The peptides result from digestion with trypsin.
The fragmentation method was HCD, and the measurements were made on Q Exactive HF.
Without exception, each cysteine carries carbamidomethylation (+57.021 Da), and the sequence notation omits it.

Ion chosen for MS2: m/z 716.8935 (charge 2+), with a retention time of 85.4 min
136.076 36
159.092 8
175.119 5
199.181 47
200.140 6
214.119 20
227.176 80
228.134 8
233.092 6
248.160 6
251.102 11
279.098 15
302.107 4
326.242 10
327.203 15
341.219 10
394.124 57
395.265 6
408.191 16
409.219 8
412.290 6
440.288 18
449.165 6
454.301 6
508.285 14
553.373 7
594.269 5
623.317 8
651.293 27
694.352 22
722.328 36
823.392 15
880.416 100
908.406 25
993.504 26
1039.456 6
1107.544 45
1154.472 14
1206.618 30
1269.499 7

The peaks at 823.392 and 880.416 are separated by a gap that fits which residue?
The match is glycine (G): gap 57.024, residue mass 57.021.

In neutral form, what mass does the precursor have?
The neutral mass is 1431.772 Da, from (m/z − 1.00728) × 2.

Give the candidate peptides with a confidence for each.
ILVNLGEADVYAR
Confidence in the match: confident, 99%

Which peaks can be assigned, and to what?
y(1)+ at 175.119, y(3)+ at 409.219, y(4)+ at 508.285, y(5)+ at 623.317, y(6)+ at 694.352, y(7)+ at 823.392, y(8)+ at 880.416, y(9)+ at 993.504, y(10)+ at 1107.544, y(11)+ at 1206.618, b(2)+ at 227.176, b(3)+ at 326.242, b(4)+ at 440.288, b(5)+ at 553.373, a(2)+ at 199.181, a(4)+ at 412.290, internal-NL-CO at 200.140, internal-VN at 214.119, internal-NL at 228.134, internal-LVN at 327.203, immonium Y at 136.076